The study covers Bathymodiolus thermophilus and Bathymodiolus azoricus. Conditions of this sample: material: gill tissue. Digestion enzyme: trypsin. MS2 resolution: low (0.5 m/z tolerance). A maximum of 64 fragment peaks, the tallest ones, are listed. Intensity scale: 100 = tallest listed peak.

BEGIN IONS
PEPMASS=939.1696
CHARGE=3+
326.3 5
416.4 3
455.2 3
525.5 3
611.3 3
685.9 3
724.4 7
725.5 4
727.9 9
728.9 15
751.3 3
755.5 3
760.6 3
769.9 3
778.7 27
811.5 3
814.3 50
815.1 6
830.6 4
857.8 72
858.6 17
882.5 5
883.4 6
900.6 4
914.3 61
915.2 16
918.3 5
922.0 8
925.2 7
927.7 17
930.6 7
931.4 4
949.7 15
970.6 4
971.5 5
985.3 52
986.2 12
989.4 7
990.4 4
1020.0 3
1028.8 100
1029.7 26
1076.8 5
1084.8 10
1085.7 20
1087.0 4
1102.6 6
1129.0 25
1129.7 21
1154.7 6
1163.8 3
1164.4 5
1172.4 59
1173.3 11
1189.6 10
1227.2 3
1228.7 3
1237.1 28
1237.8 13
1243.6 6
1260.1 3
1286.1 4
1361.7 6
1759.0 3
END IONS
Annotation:
m/z 930.6: y9
m/z 727.9: y14(2+)
m/z 778.7: y15(2+)
m/z 814.3: y16(2+)
m/z 857.8: y17(2+)
m/z 914.3: y18(2+)
m/z 949.7: y19(2+)
m/z 985.3: y20(2+)
m/z 1028.8: y21(2+)
m/z 1129.0: y23(2+)
m/z 1172.4: y24(2+)
m/z 1237.1: y25(2+)
m/z 1286.1: y26(2+)
m/z 918.3: b9
m/z 989.4: b10
m/z 1102.6: b11
m/z 1189.6: b12
m/z 1361.7: b14
m/z 455.2: b4-H2O
m/z 971.5: b10-H2O
m/z 931.4: y9 iso1
m/z 990.4: b10 iso1
Likeliest peptide: EDVESSLSAAISATPVLSKPSITNLSAK (confidence 0.99)
Elemental formula: C121H207N31O45; Precursor error: +0.3 ppm; Backbone bonds with an ion: 13 of 27; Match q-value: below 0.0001